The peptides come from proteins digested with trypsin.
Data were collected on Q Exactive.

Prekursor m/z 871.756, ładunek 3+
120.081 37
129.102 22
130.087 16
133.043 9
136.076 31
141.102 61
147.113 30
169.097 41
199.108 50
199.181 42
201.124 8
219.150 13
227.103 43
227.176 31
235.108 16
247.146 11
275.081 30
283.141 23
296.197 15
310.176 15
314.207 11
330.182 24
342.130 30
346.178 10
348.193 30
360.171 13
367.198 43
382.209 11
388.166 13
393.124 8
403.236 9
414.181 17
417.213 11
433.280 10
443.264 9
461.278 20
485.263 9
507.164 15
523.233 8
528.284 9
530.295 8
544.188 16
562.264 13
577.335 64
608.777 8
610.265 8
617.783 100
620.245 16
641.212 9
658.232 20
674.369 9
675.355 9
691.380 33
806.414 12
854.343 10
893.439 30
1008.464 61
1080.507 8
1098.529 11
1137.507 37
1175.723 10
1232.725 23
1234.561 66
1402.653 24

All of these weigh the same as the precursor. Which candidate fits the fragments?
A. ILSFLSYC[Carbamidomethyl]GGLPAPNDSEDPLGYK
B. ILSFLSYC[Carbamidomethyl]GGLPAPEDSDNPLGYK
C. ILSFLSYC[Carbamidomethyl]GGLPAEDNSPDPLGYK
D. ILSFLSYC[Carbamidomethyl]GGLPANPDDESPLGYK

The answer is B, ILSFLSYC[Carbamidomethyl]GGLPAPEDSDNPLGYK. How many b and y ions does each candidate match? 12 for A, 15 for B, 11 for C and 11 for D.

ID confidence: 0.99
Labelled peaks: 120.081 [F immonium], 129.102 [y1-H2O], 130.087 [y1-NH3], 133.043 [C(cam) immonium], 136.076 [Y immonium], 141.102 [PA-CO internal], 147.113 [y1], 169.097 [PA internal], 199.108 [PE-CO internal], 199.181 [a2], 201.124 [LS internal], 227.103 [PE internal], 227.176 [b2], 235.108 [SF internal], 275.081 [C[Carbamidomethyl]GG internal], 296.197 [b3-H2O], 310.176 [y2], 314.207 [b3], 330.182 [LSF-H2O internal], 342.130 [PED internal], 348.193 [LSF internal], 367.198 [y3], 382.209 [NPLG internal], 388.166 [C[Carbamidomethyl]GGL internal], 433.280 [a4], 443.264 [b4-H2O], 461.278 [b4], 544.188 [PEDSD internal], 577.335 [y5], 608.777 [y11-H2O++], 617.783 [y11++], 658.232 [PEDSDN internal], 691.380 [y6], 893.439 [y8], 1008.464 [y9], 1098.529 [b10], 1137.507 [y10], 1234.561 [y11], 1402.653 [y13]